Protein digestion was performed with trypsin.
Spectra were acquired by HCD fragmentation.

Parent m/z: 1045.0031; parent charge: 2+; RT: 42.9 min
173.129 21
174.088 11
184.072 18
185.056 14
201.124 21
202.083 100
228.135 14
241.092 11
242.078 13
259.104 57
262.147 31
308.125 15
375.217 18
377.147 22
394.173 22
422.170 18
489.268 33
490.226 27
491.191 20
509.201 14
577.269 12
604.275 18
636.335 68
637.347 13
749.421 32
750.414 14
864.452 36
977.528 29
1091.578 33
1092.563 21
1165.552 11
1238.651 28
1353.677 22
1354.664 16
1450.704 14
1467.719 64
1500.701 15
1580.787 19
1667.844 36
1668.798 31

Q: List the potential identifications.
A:
1. NSGYSINDFNLDIFNIDK - near certain, 99%

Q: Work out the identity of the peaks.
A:
  173.129 int(SI-CO)
  174.088 a2
  184.072 b2-H2O
  185.056 b2-NH3
  201.124 int(SI)
  202.083 b2
  228.135 int(IN)
  241.092 b3-H2O
  242.078 b3-NH3
  259.104 b3
  308.125 int(SGY)
  377.147 int(NDF)
  394.173 a4
  422.170 b4
  489.268 y4
  491.191 b5-H2O
  509.201 b5
  604.275 b6-H2O
  636.335 y5
  749.421 y6
  864.452 y7
  977.528 y8
  1091.578 y9
  1238.651 y10
  1353.677 y11
  1450.704 y12-NH3
  1467.719 y12
  1580.787 y13
  1667.844 y14